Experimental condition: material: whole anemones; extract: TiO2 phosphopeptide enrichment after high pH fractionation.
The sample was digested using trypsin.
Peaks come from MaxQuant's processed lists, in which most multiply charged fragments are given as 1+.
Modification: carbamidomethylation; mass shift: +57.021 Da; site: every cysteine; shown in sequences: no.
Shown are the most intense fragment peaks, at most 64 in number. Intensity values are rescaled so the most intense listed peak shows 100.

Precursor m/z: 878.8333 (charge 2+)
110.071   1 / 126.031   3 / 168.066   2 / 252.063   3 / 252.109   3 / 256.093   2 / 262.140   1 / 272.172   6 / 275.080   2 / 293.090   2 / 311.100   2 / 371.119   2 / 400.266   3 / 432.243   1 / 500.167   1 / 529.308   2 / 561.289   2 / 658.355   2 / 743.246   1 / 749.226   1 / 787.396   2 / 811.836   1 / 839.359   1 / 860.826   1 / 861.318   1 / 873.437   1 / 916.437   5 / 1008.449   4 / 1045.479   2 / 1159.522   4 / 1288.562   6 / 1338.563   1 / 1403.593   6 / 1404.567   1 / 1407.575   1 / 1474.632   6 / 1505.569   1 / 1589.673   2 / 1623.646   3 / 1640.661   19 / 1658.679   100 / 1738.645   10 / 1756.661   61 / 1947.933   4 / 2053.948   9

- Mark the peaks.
  y2 272.172
y3 400.266
y4 529.308
y5 658.355
y6 787.396
y7 916.437
y8 1045.479
y9 1159.522
y10 1288.562
y11 1403.593
y12 1474.632
y13 1589.673
b12 2+ 743.246
b3-H3PO4 256.093
b4-H3PO4 371.119
b5-H3PO4 500.167
parent 1756.661

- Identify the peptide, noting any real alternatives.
  S[Phospho]DADENEEEEEKPR
Confidence: 0.99
Alternative assignments: none

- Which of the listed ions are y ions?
  y2, y3, y4, y5, y6, y7, y8, y9, y10, y11, y12 and y13.